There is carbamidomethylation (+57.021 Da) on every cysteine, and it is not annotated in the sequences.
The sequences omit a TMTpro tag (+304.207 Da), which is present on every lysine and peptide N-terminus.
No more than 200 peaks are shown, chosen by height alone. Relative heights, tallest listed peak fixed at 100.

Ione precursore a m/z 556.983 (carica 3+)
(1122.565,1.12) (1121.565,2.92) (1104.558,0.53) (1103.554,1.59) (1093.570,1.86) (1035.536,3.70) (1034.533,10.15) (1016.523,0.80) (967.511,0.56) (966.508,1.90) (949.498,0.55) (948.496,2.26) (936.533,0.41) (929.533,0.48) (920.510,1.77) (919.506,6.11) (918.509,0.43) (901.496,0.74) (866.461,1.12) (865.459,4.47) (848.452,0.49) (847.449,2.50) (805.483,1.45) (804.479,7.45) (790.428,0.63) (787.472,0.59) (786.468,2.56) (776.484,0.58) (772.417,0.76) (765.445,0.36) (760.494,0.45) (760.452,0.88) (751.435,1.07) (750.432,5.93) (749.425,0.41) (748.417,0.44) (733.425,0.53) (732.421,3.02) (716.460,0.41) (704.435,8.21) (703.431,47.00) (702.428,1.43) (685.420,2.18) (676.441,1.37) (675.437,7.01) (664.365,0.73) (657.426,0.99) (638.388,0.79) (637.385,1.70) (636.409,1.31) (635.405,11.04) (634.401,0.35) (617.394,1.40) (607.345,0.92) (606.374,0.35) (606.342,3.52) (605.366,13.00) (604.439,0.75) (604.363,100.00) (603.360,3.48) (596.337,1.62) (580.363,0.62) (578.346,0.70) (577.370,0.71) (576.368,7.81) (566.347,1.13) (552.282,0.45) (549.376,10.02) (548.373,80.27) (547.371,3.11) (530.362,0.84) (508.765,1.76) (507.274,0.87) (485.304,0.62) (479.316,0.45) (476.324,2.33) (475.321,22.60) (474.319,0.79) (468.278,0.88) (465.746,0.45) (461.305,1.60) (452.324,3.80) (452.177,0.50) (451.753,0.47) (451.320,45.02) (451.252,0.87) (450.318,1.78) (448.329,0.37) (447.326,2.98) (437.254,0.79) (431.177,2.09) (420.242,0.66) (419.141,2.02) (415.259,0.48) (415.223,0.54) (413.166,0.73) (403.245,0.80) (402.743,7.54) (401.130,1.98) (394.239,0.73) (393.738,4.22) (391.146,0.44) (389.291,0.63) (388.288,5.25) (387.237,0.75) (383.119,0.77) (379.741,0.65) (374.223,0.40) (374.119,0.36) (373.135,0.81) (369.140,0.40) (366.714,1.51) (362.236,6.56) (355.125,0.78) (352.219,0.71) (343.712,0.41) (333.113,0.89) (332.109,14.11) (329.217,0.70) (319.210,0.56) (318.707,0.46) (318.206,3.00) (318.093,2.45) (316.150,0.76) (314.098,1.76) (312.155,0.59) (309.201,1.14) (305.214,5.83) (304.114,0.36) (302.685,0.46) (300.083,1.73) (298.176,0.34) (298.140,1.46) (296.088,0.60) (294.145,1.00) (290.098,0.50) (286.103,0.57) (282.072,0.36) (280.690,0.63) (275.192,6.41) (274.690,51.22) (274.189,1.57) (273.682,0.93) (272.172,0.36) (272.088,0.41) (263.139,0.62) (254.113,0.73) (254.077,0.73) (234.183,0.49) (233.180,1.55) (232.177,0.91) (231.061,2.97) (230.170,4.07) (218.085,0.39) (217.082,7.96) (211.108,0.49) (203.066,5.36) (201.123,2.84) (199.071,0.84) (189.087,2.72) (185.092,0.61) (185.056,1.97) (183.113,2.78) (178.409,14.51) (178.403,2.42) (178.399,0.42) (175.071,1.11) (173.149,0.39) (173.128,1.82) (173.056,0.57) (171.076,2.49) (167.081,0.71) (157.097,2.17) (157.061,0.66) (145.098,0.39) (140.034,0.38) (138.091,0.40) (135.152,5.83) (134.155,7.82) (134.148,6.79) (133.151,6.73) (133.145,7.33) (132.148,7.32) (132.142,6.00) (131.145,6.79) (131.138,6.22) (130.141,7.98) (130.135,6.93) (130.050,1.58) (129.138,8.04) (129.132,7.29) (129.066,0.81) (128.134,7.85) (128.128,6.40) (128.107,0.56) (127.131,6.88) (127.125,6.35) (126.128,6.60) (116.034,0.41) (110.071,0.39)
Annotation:
ion	m/z
y1+	451.320
y2+	548.373
y2++	274.690
y3+	635.405
y3++	318.206
y4+	750.432
y5+	865.459
y6+	966.508
b1+	362.236
b2+	475.321
b3+	604.363
b4+	703.431
b5+	804.479
b6+	919.506
b7+	1034.533
b8+	1121.565
y2-H2O+	530.362
y3-H2O+	617.394
y3-H2O++	309.201
y4-H2O+	732.421
y4-H2O++	366.714
y5-H2O+	847.449
y6-H2O+	948.496
b4-H2O+	685.420
b5-H2O+	786.468
b6-H2O+	901.496
b7-H2O+	1016.523
b8-H2O+	1103.554
a2+	447.326
a3+	576.368
a4+	675.437
a5+	776.484
a8+	1093.570
int. SP-CO	157.097
int. SP-H2O	167.081
int. VT-CO	173.128
int. DS-CO	175.071
int. VT-H2O	183.113
int. DS-H2O	185.056
int. SP	185.092
int. TD-CO	189.087
int. TD-H2O	199.071
int. VT	201.123
int. DS	203.066
int. TD	217.082
int. DD	231.061
int. VTD-H2O	298.140
int. DDS-H2O	300.083
int. TDD-H2O	314.098
int. VTD	316.150
int. DDS	318.093
int. TDD	332.109
int. TDDS	419.141
int. VTDD	431.177
whole tag	305.214
reporter ion	126.128
reporter ion	127.125
reporter ion	127.131
reporter ion	128.128
reporter ion	128.134
reporter ion	129.132
reporter ion	129.138
reporter ion	130.135
reporter ion	130.141
reporter ion	131.138
reporter ion	131.145
reporter ion	132.142
reporter ion	132.148
reporter ion	133.145
reporter ion	133.151
reporter ion	134.148
reporter ion	134.155
reporter ion	135.152
int. TD iso1	218.085
y2++ iso1	275.192
y3++ iso1	318.707
int. TDD iso1	333.113
a2+ iso1	448.329
y1+ iso1	452.324
b2+ iso1	476.324
y2+ iso1	549.376
a3+ iso1	577.370
b3+ iso1	605.366
b3+ iso2	606.374
y3+ iso1	636.409
a4+ iso1	676.441
b4+ iso1	704.435
y4-H2O+ iso1	733.425
y4+ iso1	751.435
b5-H2O+ iso1	787.472
b5+ iso1	805.483
y5-H2O+ iso1	848.452
y5+ iso1	866.461
b6+ iso1	920.510
y6-H2O+ iso1	949.498
y6+ iso1	967.511
b7+ iso1	1035.536
b8-H2O+ iso1	1104.558
b8+ iso1	1122.565
Assignment: GLEVTDDSPK
Conf.: confident
Modified residues: only the fixed ones | Intensity explained: 86% | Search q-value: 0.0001 | Protein match: Alanine--tRNA ligase, cytoplasmic (AARS1, P49588) | Observed mass: 1667.927 Da | Order not shown by the fragments: none

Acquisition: The biological source of the sample is Homo sapiens. The digesting enzyme was trypsin. Fragmentation was carried out by HCD, with Orbitrap Fusion Lumos as the instrument.